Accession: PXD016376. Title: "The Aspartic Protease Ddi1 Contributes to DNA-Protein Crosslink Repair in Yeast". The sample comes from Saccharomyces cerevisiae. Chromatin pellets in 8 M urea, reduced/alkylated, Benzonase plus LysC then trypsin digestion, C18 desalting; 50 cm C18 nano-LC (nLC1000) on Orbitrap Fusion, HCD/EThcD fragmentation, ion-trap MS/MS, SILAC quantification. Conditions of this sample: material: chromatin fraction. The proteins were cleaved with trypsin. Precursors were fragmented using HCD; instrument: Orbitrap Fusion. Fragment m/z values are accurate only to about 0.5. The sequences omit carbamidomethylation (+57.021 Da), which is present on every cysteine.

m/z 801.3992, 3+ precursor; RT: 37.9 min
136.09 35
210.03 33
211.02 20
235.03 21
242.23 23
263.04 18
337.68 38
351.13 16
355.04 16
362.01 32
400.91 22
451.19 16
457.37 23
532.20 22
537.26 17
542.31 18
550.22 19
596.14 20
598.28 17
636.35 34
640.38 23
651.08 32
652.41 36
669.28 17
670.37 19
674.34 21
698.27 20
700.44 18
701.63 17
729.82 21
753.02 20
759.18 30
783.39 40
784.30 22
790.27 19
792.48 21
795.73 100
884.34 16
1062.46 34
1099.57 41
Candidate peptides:
  GRVVEVCLADLQGSEDHSFRK (fairly high, 90%)
Modifications: only the fixed ones
Formula: C101H164N32O34S
Calculated monoisotopic mass: 2401.1808 Da
Precursor mass error: -2.1 ppm
Bonds covered: 9 of 20
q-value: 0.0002
Precursor neutral mass: 2401.176 Da
What each peak is:
  337.68 y(5)^2
  400.91 b(7)^2
  457.37 b(8)^2
  537.26 y(4)
  550.22 b(10)^2
  596.14 y(10)^2
  598.28 b(11)-NH3^2 or b(11)-H2O^2
  640.38 b(6)
  652.41 y(11)^2
  674.34 y(5)
  753.02 b(20)^3
  783.39 b(7)-NH3
  784.30 b(7)-NH3 isotope
  795.73 parent-H2O^3
  1062.46 y(9)
  1099.57 b(10)